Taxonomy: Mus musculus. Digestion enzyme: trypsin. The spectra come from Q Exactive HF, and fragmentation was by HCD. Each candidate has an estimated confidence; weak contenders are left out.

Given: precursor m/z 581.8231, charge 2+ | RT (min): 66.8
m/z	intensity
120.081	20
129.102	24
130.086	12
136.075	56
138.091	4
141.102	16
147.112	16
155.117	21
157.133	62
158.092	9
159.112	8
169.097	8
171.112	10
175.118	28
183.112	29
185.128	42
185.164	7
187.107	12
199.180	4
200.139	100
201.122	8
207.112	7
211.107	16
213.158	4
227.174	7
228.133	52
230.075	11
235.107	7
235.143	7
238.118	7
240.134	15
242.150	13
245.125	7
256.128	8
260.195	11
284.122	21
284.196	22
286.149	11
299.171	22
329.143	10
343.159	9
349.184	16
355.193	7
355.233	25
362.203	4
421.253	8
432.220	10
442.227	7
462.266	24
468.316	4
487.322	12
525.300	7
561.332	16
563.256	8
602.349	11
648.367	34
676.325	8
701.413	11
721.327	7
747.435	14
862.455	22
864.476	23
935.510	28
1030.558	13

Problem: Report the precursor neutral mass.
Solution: Applying (m/z − 1.00728) × 2 yields 1161.632 Da.

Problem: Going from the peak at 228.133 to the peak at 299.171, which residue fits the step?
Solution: Spacing 71.038 -> alanine (A), residue mass 71.037.

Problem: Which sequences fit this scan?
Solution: NLAYVDNILK (0.99)

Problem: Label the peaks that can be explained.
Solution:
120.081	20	?
129.102	24	y_1-H2O
130.086	12	y_1-NH3
136.075	56	Imm-Y
138.091	4	?
141.102	16	?
147.112	16	y_1
155.117	21	?
157.133	62	?
158.092	9	?
159.112	8	?
169.097	8	?
171.112	10	?
175.118	28	?
183.112	29	?
185.128	42	?
185.164	7	?
187.107	12	?
199.180	4	?
200.139	100	a_2
201.122	8	?
207.112	7	?
211.107	16	b_2-NH3
213.158	4	?
227.174	7	?
228.133	52	b_2
230.075	11	?
235.107	7	?
235.143	7	?
238.118	7	?
240.134	15	?
242.150	13	?
245.125	7	?
256.128	8	?
260.195	11	y_2
284.122	21	?
284.196	22	?
286.149	11	?
299.171	22	b_3
329.143	10	internal VDN
343.159	9	internal DNI
349.184	16	?
355.193	7	?
355.233	25	?
362.203	4	?
421.253	8	?
432.220	10	?
442.227	7	internal VDNI
462.266	24	?
468.316	4	?
487.322	12	y_4
525.300	7	?
561.332	16	?
563.256	8	?
602.349	11	y_5
648.367	34	?
676.325	8	b_6
701.413	11	y_6
721.327	7	?
747.435	14	?
862.455	22	?
864.476	23	y_7
935.510	28	y_8
1030.558	13	?
Apparently also in the isolation window: AIVAIENPADVSVISSR, charge 3, m/z 580.98; its peaks: y_1 (175.118), b_2 (185.128), b_3 (284.196), y_3 (349.184), b_4 (355.233), y_4 (462.266), b_5 (468.316), y_5 (561.332), y_6 (648.367), y_7 (747.435), y_8 (862.455)